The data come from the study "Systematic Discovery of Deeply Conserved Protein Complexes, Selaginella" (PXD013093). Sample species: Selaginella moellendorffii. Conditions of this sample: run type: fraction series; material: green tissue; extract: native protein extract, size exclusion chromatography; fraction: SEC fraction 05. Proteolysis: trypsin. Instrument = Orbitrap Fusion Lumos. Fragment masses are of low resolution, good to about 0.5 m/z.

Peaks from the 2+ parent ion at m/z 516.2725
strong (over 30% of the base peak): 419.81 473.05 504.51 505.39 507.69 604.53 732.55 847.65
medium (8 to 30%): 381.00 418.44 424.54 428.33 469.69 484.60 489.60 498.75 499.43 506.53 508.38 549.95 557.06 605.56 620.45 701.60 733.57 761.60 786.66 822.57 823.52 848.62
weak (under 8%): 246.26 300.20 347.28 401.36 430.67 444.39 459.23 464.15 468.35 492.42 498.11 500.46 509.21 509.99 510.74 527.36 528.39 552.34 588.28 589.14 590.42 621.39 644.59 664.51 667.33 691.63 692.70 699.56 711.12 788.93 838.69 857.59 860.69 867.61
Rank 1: SPDQVSATVK (confident)
Formula: C43H74N12O17 | Monoisotopic mass: 1030.5295 Da | Precursor mass error: +0.9 ppm | Explained intensity: 51% | Cleavages seen: 8 of 9 | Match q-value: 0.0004 | Measured neutral mass: 1030.530 Da
Marked peaks: y2 (246.26); b3 (300.20); y3 (347.28); y4-NH3 (401.36); y4 (418.44); y8^2 (424.54); b4 (428.33); y9^2 (473.05); a5 (499.43); y5 (505.39); y5 M+1 (506.53); prec-H2O^2 (507.69); b5 (527.36); y6 (604.53); y6 M+1 (605.56); y7 (732.55); y7 M+1 (733.57); y8 (847.65); y8 M+1 (848.62); a9 (857.59); b9-H2O (867.61)